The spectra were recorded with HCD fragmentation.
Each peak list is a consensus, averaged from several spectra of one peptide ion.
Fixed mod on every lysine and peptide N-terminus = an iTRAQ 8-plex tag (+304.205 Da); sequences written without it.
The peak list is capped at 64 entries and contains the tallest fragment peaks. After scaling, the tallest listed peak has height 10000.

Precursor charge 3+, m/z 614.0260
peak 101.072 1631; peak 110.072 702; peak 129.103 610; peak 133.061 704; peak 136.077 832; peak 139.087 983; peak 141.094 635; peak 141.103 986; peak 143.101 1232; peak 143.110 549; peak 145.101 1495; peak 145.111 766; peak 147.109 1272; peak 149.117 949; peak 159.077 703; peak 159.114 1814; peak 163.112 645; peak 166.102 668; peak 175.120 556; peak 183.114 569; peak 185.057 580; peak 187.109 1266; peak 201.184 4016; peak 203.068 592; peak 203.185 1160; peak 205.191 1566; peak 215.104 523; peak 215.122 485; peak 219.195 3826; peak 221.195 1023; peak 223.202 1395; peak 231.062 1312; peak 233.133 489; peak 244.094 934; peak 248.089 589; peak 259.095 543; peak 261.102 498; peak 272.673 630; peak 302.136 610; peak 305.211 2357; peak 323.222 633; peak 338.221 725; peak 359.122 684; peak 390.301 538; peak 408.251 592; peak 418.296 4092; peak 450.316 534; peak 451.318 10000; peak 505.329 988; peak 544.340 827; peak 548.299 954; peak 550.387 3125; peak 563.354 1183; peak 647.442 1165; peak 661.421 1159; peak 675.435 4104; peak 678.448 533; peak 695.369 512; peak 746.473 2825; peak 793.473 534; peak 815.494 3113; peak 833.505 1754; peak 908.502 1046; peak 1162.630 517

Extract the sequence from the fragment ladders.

Precursor: m/z 614.0260; charge: 3+; neutral mass: 1839.056 Da.

From the C-terminus, the y series, with water plus one proton (19.018) as its origin:
y1 451.318: +432.300 = K(+304.21)
y2 550.387: +99.069 = V
y3 678.448: +128.061 = Q
y4 793.473: +115.025 = D
y5 908.502: +115.029 = D
Going from the last y ion to the whole peptide (MH+): 931.56 = an unassigned stretch

Reading the b ions from the N-terminus, with a proton (1.007) as the start:
b1 418.296: +417.289 = L/I with the terminal +304.21
b2 505.329: +87.033 = S
b4 675.435: +170.106 = a gap consistent with A + V, or G + L/I
b5 746.473: +71.038 = A
b6 833.505: +87.032 = S
b ion 1162.630: +329.125 = an unassigned stretch
Subtract the last b ion from the whole peptide (MH+, less water): 659.42 = an unassigned stretch

b 833.505 plus y 908.502 differs from the neutral mass plus two protons by 99.06 = V

Combined: LS[gap 170.106]ASVDDQVK. These steps give only the mass of each gap. Any L could be I.

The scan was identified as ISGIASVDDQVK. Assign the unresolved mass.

The gap of 170.106 is GI, calculated 170.106.
Total: 1839.056 Da calculated, 1839.056 Da from the precursor.

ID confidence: confident
Fragment ions: Q immonium (101.072), AS internal (159.077), SV-CO internal (159.114), SV internal (187.109), DD-CO internal (203.068), VD internal (215.104), DD internal (231.062), DQ internal (244.094), SVD internal (302.136), whole tag (305.211), DDQ internal (359.122), a1 (390.301), b1 (418.296), y1 (451.318), b2 (505.329), b3-H2O (544.340), y2 (550.387), a4 (647.442), y3-NH3 (661.421), b4 (675.435), y3 (678.448), b5 (746.473), y4 (793.473), b6-H2O (815.494), b6 (833.505), y5 (908.502), b9 (1162.630)